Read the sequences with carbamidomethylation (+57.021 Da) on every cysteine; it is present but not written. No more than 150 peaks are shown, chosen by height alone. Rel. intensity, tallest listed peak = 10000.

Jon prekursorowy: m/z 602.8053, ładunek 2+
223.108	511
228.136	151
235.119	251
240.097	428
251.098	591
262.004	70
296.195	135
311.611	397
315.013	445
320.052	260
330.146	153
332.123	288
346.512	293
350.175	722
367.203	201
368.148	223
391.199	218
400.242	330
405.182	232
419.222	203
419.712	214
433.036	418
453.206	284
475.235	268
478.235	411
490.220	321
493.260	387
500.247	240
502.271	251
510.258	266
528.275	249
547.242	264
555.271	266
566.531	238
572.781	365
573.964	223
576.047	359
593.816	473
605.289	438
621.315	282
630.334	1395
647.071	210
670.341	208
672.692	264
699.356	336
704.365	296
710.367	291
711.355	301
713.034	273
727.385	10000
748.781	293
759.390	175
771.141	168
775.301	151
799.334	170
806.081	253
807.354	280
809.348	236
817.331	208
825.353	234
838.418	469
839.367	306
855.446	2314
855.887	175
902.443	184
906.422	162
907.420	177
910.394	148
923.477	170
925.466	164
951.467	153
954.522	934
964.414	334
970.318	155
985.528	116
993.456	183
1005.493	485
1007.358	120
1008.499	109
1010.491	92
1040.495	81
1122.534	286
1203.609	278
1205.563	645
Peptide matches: {"SYVQPQAQQR": "secure, 99%"}
Mass error: -3.0 ppm
Backbone bonds with an ion: 6 of 9
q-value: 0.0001
Neutral mass: 1203.596 Da
Residues the ladder does not order: S1-Y2, A7-Q8, Q9-R10
Fragment matches: 223.108 a2, 228.136 internal-VQ, 251.098 b2, 350.175 b3, 391.199 internal-YVQ, 419.712 y7-17^2, 478.235 b4, 502.271 y4, 630.334 y5, 710.367 y6-17, 727.385 y6, 838.418 y7-17, 855.446 y7, 902.443 b8, 954.522 y8

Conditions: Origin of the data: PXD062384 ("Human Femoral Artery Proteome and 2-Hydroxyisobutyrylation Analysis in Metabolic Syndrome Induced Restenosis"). This one is from Homo sapiens. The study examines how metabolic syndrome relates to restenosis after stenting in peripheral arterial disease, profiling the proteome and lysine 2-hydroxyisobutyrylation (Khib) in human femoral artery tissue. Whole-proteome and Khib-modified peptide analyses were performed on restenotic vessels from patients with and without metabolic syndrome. Proteolytic enzyme: trypsin. Source instrument: timsTOF Pro. Charge deconvolution was applied to those fragments whose charge was readable.